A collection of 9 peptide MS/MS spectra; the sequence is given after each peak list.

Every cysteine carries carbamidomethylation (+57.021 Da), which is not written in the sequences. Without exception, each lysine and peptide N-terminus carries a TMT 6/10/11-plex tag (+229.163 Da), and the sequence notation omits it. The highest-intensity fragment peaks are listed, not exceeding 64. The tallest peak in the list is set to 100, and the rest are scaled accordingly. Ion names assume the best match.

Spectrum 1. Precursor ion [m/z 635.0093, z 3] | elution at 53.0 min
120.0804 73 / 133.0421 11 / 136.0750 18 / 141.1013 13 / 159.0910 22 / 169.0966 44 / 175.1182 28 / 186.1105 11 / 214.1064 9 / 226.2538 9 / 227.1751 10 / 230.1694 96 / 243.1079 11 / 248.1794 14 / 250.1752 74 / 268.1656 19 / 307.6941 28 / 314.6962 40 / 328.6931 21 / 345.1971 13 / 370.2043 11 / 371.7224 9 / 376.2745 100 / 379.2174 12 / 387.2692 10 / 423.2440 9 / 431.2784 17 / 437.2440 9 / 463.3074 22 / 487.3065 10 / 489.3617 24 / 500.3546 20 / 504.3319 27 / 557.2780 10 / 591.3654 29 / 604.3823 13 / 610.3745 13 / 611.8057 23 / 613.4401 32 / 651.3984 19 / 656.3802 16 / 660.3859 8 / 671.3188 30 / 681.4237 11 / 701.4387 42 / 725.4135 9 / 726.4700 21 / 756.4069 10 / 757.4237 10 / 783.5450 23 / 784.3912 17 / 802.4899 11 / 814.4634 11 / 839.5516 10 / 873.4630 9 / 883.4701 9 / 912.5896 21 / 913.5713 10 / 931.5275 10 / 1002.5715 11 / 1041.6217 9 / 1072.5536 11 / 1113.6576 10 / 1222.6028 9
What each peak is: y1 at 376.2745, y2 at 463.3074, y3 at 610.3745, y6 at 883.4701, b3²⁺ at 307.6941, b4²⁺ at 371.7224, b5²⁺ at 437.2440, b8 at 1222.6028, b8²⁺ at 611.8057, b4-NH3 at 725.4135, imm(F) at 120.0804, whole tag at 230.1694
Best candidate: RLDQMFSDAFSK
Est. probability: 0.99
Theoretical neutral mass: 1902.0075 Da
Intensity explained: 30%
Source protein: Tubulin epsilon chain (TUBE1, Q9UJT0)
Residues: 318-329
Species: Homo sapiens
Neutral mass: 1902.006 Da

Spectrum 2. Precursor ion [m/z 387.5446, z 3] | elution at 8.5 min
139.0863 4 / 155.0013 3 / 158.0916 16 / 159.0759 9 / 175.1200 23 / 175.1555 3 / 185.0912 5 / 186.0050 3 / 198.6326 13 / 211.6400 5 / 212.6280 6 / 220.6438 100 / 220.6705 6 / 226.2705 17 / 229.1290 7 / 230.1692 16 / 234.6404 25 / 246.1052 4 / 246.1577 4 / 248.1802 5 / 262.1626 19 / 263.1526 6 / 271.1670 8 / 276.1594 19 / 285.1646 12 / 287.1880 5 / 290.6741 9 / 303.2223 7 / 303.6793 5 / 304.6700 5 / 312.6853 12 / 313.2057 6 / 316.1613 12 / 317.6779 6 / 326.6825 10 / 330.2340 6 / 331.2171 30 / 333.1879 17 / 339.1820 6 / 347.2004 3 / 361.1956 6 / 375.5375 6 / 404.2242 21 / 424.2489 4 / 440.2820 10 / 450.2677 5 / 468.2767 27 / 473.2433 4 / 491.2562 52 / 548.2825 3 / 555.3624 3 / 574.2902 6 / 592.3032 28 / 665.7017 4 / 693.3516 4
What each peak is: y1 at 175.1200, y2 at 246.1577, y3 at 333.1879, y4 at 404.2242, y5 at 491.2562, y6 at 592.3032, y7 at 693.3516, b1 at 331.2171, b2 at 468.2767, b2²⁺ at 234.6404, b3²⁺ at 285.1646, y1-NH3 at 158.0916, y2-NH3 at 229.1290, y3-NH3 at 316.1613, y5-H2O at 473.2433, y6-H2O at 574.2902, b2-H2O at 450.2677, b3-H2O²⁺ at 276.1594, b4-H2O²⁺ at 326.6825, a1 at 303.2223, a2 at 440.2820, int(SA) at 159.0759, whole tag at 230.1692
Best candidate: THTTSASAR
Est. probability: 0.99
Theoretical neutral mass: 1159.6148 Da
Intensity explained: 55%
Source protein: Phenylalanine--tRNA ligase alpha subunit (FARSA, Q9Y285)
Residues: 326-334
Species: Homo sapiens
Neutral mass: 1159.612 Da

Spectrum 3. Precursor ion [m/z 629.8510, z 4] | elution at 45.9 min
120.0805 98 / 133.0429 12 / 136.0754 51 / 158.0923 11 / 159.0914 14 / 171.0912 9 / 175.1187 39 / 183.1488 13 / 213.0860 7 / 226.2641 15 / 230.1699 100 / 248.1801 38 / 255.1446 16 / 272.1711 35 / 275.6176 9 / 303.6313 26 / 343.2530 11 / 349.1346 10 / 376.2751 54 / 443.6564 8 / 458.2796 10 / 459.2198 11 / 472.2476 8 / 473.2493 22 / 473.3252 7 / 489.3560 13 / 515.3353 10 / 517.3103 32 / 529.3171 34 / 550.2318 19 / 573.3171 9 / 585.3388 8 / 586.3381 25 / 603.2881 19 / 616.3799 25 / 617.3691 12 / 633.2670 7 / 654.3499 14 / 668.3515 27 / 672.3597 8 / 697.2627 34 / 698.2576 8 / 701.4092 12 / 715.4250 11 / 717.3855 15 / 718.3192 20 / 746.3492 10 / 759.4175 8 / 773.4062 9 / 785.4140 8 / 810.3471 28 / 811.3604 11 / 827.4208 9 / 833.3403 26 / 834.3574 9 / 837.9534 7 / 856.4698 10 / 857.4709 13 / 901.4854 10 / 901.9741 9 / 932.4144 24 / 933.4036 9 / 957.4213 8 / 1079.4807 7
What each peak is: y1 at 175.1187, y5 at 517.3103, y6 at 616.3799, b8²⁺ at 668.3515, b13²⁺ at 901.4854, y1-NH3 at 158.0923, imm(C(cam)) at 133.0429, whole tag at 230.1699
Best candidate: GLCGSCNKPIAGQVVTALGR
Est. probability: 0.90
Theoretical neutral mass: 2515.3769 Da
Intensity explained: 21%
Source protein: Transforming growth factor beta-1-induced transcript 1 protein (TGFB1I1, O43294)
Residues: 226-245
Species: Homo sapiens
Neutral mass: 2515.375 Da

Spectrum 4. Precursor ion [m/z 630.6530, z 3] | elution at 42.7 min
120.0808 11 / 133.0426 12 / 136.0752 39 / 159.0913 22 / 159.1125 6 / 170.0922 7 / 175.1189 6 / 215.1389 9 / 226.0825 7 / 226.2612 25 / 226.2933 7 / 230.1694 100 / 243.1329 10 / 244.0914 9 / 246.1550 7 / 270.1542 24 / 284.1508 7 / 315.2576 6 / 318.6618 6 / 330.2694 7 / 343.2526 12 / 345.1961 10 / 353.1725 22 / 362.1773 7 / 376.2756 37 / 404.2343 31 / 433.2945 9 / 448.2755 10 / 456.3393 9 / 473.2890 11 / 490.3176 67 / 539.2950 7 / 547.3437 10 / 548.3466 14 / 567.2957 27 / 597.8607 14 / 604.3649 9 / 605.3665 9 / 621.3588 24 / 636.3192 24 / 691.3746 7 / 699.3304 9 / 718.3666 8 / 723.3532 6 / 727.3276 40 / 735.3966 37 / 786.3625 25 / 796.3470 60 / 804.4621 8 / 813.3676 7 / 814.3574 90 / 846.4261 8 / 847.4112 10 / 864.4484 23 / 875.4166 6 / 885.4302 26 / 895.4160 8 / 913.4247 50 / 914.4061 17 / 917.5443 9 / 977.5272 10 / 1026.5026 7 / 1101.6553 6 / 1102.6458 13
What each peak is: y1 at 376.2756, y2 at 490.3176, y3 at 621.3588, y4 at 735.3966, y5 at 864.4484, y6 at 977.5272, b2 at 404.2343, b3 at 567.2957, b4 at 727.3276, b5 at 814.3574, b6 at 913.4247, b7 at 1026.5026, y2-NH3 at 473.2890, y4-NH3 at 718.3666, y5-H2O at 846.4261, y5-NH3 at 847.4112, b5-H2O at 796.3470, b6-H2O at 895.4160, a3 at 539.2950, a4 at 699.3304, a5 at 786.3625, a6 at 885.4302, int(IE-CO) at 215.1389, int(EN-H2O) at 226.0825, int(IE) at 243.1329, int(EN) at 244.0914, imm(C(cam)) at 133.0426, imm(Y) at 136.0752, whole tag at 230.1694
Best candidate: SSYCSVIENMNK
Est. probability: 0.99
Theoretical neutral mass: 1888.9429 Da
Intensity explained: 68%
Source protein: Ankycorbin (RAI14, Q9P0K7)
Residues: 581-592
Species: Homo sapiens
Neutral mass: 1888.937 Da

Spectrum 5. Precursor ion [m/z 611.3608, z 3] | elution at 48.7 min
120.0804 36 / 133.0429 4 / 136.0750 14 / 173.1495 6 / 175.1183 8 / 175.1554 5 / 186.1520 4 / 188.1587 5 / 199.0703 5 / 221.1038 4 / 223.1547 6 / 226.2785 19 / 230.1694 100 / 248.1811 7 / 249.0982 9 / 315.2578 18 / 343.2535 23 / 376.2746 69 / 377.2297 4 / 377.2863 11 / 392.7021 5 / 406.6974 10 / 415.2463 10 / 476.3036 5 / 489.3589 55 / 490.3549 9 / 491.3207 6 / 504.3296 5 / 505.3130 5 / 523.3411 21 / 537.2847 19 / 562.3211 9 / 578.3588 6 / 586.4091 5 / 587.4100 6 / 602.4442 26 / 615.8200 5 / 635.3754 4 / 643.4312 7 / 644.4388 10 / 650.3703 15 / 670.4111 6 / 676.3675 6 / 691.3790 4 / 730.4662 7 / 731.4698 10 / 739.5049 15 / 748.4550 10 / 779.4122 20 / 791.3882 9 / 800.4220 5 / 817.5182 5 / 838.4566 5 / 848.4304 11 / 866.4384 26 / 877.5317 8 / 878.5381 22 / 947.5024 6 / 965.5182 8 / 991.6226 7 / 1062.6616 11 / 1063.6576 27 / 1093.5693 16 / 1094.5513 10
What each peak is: y1 at 376.2746, y2 at 489.3589, y3 at 602.4442, y4 at 739.5049, b3 at 537.2847, b4 at 650.3703, b5 at 779.4122, b6 at 866.4384, b7 at 965.5182, b8 at 1093.5693, b9²⁺ at 615.8200, b6-H2O at 848.4304, b7-H2O at 947.5024, imm(Y) at 136.0750, whole tag at 230.1694
Best candidate: SGYIESVQHILK
Est. probability: 0.99
Theoretical neutral mass: 1831.0609 Da
Intensity explained: 48%
Source protein: Mitochondrial genome maintenance exonuclease 1 (MGME1, Q9BQP7)
Residues: 203-214
Species: Homo sapiens
Neutral mass: 1831.061 Da

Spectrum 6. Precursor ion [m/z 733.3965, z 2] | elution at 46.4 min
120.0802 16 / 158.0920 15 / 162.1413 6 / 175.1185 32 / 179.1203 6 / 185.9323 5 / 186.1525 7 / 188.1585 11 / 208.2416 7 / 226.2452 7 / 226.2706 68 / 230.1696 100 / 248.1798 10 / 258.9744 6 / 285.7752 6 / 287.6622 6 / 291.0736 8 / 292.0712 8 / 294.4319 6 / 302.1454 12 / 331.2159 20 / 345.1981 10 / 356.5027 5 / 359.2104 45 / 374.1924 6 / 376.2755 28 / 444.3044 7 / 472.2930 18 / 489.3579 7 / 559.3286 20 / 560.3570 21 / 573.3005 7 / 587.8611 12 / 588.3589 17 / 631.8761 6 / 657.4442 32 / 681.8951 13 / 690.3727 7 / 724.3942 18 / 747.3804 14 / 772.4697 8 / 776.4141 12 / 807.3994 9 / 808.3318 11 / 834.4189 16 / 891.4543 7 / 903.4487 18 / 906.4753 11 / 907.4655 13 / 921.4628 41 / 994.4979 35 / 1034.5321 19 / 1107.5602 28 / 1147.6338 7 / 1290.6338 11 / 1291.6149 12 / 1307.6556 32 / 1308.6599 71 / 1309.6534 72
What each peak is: y1 at 175.1185, y8 at 776.4141, y9 at 907.4655, y10 at 994.4979, b1 at 359.2104, b2 at 472.2930, b3 at 559.3286, b4 at 690.3727, b5 at 747.3804, b6 at 834.4189, b7 at 921.4628, b8 at 1034.5321, b9 at 1147.6338, y1-NH3 at 158.0920, y3-NH3 at 302.1454, b7-H2O at 903.4487, a1 at 331.2159, a2 at 444.3044, precursor-H2O²⁺ at 724.3942, whole tag at 230.1696
Best candidate: ELSMGSSLLSGR
Est. probability: 0.99
Theoretical neutral mass: 1464.7809 Da
Intensity explained: 43%
Source protein: Leucine-rich repeat-containing protein 14 (LRRC14, Q15048)
Residues: 288-299
Species: Homo sapiens
Neutral mass: 1464.778 Da

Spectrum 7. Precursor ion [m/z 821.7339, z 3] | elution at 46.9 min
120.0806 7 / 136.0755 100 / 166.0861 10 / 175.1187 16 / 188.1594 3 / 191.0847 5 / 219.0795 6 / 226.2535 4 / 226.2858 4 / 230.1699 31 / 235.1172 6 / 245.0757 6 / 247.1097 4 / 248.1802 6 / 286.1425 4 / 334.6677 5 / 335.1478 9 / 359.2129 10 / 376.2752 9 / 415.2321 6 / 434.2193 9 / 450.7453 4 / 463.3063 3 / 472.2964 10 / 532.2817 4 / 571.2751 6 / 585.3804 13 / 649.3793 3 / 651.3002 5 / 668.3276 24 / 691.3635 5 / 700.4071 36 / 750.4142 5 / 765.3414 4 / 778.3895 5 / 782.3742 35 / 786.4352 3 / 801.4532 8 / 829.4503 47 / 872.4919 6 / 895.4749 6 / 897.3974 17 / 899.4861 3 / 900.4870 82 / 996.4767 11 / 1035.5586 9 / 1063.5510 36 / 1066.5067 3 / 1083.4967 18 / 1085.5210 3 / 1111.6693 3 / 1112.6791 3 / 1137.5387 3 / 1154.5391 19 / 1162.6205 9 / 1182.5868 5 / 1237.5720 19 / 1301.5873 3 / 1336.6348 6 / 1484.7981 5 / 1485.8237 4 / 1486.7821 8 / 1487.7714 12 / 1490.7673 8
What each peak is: y1 at 175.1187, y2 at 335.1478, y3 at 434.2193, y4 at 571.2751, y4²⁺ at 286.1425, y5 at 668.3276, y5²⁺ at 334.6677, y6 at 782.3742, y7 at 897.3974, y8 at 996.4767, y9 at 1083.4967, y10 at 1154.5391, y11 at 1301.5873, b1 at 359.2129, b2 at 472.2964, b3 at 585.3804, b4 at 700.4071, b5 at 829.4503, b6 at 900.4870, b7 at 1063.5510, b8 at 1162.6205, y6-NH3 at 765.3414, y11-CH4SO at 1237.5720, y12-CH4SO at 1336.6348, a5 at 801.4532, a6 at 872.4919, a7 at 1035.5586, int(M(ox)A-CO) at 191.0847, int(M(ox)A) at 219.0795, int(PH) at 235.1172, int(DE) at 245.0757, int(VM(ox)) at 247.1097, imm(Y) at 136.0755, whole tag at 230.1699
Best candidate: EILDEAYVM(ox)ASVDNPHVCR
Est. probability: 0.99
Theoretical neutral mass: 2462.1773 Da
Intensity explained: 80%
Source protein: Epidermal growth factor receptor (EGFR, P00533)
Residues: 758-776
Species: Homo sapiens
Neutral mass: 2462.180 Da

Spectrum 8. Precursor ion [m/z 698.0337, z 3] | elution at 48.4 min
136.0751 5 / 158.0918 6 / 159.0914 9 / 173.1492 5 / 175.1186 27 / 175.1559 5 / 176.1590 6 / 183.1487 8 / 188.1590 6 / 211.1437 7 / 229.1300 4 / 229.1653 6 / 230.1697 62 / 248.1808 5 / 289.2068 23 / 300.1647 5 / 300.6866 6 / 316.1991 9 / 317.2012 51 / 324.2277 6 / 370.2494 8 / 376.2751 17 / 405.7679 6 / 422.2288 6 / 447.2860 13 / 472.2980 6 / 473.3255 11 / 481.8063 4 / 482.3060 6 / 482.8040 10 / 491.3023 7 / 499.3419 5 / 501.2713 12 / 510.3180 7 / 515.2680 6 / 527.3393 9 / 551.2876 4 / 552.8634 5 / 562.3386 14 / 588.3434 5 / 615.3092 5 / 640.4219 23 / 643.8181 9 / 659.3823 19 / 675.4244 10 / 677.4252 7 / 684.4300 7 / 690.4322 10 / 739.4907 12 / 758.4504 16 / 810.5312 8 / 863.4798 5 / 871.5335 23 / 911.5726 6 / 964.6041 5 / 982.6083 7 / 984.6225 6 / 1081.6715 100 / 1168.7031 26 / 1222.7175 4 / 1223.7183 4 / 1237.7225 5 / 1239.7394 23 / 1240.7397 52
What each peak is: y1 at 376.2751, y2 at 491.3023, y3 at 562.3386, y4 at 675.4244, y6 at 863.4798, b3²⁺ at 300.6866, b5²⁺ at 422.2288, b6²⁺ at 515.2680, b8²⁺ at 615.3092, b9²⁺ at 643.8181, imm(W) at 159.0914, whole tag at 230.1697
Best candidate: RVDENWAEGMLADK
Est. probability: 0.90
Theoretical neutral mass: 2091.0825 Da
Intensity explained: 19%
Source protein: E3 ubiquitin-protein ligase SH3RF1 (SH3RF1, Q7Z6J0)
Residues: 232-245
Species: Homo sapiens
Neutral mass: 2091.079 Da

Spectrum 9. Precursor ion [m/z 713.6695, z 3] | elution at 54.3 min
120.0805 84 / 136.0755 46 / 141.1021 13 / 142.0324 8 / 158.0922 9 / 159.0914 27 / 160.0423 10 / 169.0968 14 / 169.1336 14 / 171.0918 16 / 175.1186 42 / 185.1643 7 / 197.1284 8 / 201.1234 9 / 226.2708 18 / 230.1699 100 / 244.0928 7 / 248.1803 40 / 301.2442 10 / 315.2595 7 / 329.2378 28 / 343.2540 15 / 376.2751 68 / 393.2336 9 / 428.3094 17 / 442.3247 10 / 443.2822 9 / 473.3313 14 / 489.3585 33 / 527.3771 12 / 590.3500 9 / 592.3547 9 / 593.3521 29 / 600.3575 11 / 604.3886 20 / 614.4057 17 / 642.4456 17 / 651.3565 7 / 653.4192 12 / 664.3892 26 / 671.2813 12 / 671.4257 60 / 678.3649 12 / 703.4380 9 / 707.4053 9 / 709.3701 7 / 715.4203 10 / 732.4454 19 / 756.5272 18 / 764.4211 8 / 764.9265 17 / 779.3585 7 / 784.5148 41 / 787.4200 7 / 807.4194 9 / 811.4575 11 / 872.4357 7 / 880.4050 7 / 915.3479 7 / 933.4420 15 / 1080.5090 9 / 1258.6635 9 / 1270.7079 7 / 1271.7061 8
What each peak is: y1 at 175.1186, y5 at 671.2813, y7 at 915.3479, b1 at 393.2336, b3 at 593.3521, b4 at 664.3892, b5 at 811.4575, y1-NH3 at 158.0922, imm(F) at 120.0805, imm(Y) at 136.0755, whole tag at 230.1699
Best candidate: YVTAFNGELEDYMSDR
Est. probability: 0.90
Theoretical neutral mass: 2137.9829 Da
Intensity explained: 32%
Source protein: DNA repair protein XRCC1 (XRCC1, P18887)
Residues: 565-580
Species: Homo sapiens
Neutral mass: 2137.987 Da

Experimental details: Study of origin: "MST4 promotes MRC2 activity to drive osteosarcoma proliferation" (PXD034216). Source organism: Homo sapiens. The sample: strain: SaOS-2; material: osteosarcoma cells; tmt mix: MST4 overexpression and empty vector control, three replicates each. Digestion was done with trypsin. Instrument: Orbitrap Fusion (fragmentation by HCD).